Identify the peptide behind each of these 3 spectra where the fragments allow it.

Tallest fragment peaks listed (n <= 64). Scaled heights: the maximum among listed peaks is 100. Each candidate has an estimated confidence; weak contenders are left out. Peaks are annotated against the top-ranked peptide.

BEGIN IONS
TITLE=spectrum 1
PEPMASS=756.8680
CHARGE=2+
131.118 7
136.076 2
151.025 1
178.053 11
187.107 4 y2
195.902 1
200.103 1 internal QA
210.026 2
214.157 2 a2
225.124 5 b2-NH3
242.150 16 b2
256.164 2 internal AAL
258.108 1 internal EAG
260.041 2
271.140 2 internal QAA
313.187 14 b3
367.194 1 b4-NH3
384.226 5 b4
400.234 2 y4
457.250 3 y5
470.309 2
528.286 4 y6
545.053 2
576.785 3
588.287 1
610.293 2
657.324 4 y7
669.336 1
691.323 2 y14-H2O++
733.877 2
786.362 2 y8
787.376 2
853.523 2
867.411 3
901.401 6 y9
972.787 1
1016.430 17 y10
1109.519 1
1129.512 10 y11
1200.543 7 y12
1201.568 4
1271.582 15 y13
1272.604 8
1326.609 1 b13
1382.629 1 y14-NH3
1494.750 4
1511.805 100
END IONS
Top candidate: LQAALDDEEAGGRPA
Estimated confidence: high
Theoretical neutral mass: 1511.7216 Da
Bond coverage: 11 of 14
Peptide ends: one end was not made by the enzyme

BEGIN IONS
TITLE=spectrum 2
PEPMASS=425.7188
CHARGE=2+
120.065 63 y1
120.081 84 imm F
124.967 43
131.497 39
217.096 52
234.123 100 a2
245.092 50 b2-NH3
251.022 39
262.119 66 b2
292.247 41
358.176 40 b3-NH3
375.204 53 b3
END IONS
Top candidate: NFILDQT
Estimated confidence: medium

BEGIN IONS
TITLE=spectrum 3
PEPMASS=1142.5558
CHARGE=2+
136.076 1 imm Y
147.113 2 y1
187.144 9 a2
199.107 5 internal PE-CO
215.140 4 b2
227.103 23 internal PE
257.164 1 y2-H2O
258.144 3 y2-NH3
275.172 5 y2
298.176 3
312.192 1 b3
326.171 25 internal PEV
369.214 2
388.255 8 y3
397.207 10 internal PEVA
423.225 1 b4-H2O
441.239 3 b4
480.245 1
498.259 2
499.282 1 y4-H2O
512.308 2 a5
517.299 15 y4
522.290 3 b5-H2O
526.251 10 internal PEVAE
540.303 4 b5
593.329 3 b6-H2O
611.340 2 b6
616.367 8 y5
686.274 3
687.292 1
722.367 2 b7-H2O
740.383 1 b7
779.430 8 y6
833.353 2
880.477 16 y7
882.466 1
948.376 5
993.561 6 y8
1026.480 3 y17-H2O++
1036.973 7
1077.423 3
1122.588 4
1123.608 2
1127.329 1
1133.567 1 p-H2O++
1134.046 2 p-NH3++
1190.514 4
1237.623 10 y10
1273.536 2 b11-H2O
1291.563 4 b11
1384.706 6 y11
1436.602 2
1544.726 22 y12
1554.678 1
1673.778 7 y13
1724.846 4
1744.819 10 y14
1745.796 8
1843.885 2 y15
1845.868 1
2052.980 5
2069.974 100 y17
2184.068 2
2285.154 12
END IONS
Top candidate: TLPEVAEC(cam)FDEITYVELQK
Estimated confidence: high
Theoretical neutral mass: 2283.0981 Da
Bond coverage: 16 of 18
Peptide ends: one end was not made by the enzyme

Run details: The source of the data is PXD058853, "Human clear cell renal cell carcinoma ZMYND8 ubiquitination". The origin of the sample is Homo sapiens. The study asks how the ubiquitin ligase adaptor SPOP modifies ZMYND8 in clear cell renal cell carcinoma and drives mTOR inhibitor resistance. For this dataset, tagged ZMYND8 was co-expressed with ubiquitin and SPOP in 293T cells and immunopurified (anti-HA or anti-Flag) to map ubiquitination sites. 293T cells expressing HA- or Flag-tagged ZMYND8, ubiquitin and SPOP; anti-HA/anti-Flag agarose pull-down, SDS elution, trypsin digestion; EASY-nLC 1200 reversed-phase nanoLC, Orbitrap Exploris 480, HCD MS/MS, data-dependent acquisition. enzyme=trypsin. Multiply charged fragments may be listed at their singly charged m/z, since the data were charge-deconvoluted.